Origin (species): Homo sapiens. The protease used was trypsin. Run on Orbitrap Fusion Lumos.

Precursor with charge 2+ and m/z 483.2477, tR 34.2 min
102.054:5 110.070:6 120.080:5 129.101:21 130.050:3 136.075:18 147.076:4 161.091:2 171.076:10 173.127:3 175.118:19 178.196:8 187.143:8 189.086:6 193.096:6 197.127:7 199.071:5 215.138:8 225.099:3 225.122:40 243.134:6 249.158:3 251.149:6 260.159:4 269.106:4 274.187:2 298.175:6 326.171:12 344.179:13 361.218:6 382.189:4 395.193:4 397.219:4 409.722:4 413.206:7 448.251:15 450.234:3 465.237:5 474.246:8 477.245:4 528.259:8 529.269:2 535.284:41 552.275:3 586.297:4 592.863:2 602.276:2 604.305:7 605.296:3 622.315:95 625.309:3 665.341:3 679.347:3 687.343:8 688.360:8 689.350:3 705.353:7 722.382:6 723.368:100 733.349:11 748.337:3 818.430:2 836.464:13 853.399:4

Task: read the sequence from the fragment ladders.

The precursor's neutral mass is 964.481 Da, given m/z 483.2477 and charge 2+.

Reading from the C-terminal end, the y series starts at water plus a proton (19.018):
y1 175.118: +156.100 = R
y2 274.187: +99.069 = V
y3 361.218: +87.031 = S
y4 448.251: +87.033 = S
y5 535.284: +87.033 = S
y6 622.315: +87.031 = S
y7 723.368: +101.053 = T
From the last y ion to the whole peptide (MH+): 242.12 = a gap that could be E + L/I, or K + N, or N + Q

b series, read from the N-terminus, beginning at a proton (1.007):
b1 130.050: +129.043 = perhaps E
b2 243.134: +113.084 = L/I
b3 344.179: +101.045 = T

Partial sequence: [129.043]LTSSSSVR. Any L could be I.

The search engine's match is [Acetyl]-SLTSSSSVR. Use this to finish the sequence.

[Acetyl]-S accounts for the 129.043 gap (calc. 129.043).
Peptide mass: 964.483 Da (calculated).

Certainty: secure, 99%
Ion assignments: y1 +R (175.118); y2 +V (274.187); y3 +S (361.218); y4 +S (448.251); y5 +S (535.284); y6 +S (622.315); y7 +T (723.368); b1 +[Acetyl]-S (130.050); b2 +L (243.134); b3 +T (344.179); y6-H2O (604.305); y7-H2O (705.353); y8-H2O (818.430); y8-H2O 2+ (409.722); b2-H2O (225.122); b3-H2O (326.171); b4-H2O (413.206); a1 (102.054); a2 (215.138); parent-H2O 2+ (474.246); internal TS-CO (161.091); internal TS-H2O (171.076); internal TS (189.086)